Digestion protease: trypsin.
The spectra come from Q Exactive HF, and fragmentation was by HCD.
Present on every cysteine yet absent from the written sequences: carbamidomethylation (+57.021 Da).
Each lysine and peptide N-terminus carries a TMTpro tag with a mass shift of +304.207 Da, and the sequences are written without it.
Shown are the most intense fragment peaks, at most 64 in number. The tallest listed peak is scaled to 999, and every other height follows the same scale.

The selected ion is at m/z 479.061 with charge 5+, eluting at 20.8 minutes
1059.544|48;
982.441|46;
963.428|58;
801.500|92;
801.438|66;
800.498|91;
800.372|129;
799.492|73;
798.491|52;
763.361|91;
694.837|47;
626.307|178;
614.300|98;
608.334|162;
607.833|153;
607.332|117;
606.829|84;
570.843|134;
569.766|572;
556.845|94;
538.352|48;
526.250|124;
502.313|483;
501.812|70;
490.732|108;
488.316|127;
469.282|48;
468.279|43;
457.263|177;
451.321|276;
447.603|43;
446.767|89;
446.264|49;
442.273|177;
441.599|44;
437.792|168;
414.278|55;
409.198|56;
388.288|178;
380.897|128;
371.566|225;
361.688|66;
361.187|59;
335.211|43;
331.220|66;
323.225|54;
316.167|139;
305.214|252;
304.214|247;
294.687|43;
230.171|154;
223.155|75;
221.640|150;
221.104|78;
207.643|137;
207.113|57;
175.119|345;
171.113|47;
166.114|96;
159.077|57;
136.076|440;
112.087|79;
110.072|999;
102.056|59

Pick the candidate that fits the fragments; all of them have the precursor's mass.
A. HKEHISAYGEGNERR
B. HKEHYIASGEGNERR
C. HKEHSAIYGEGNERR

HKEHISAYGEGNERR, listed as A. Matched fragment ions of the b and y series: 18 for A, 14 for B and 15 for C.

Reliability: 0.99
Fragment ions: 102.056 -> imm(E), 110.072 -> imm(H), 112.087 -> imm(R-NH3), 136.076 -> imm(Y), 159.077 -> int SA, 166.114 -> y2^2, 175.119 -> y1, 221.640 -> b1^2, 305.214 -> cleaved tag, 316.167 -> y5^2, 331.220 -> y2, 335.211 -> b3^3, 380.897 -> b4^3, 409.198 -> y7^2, 414.278 -> a1, 437.792 -> b2^2, 442.273 -> b1, 447.603 -> b6^3, 490.732 -> y8^2, 502.313 -> b3^2, 526.250 -> y9^2, 569.766 -> y10^2, 570.843 -> b4^2, 614.300 -> y5-NH3, 626.307 -> y11^2, 694.837 -> y12^2, 800.372 -> y7-NH3, 963.428 -> y8-NH3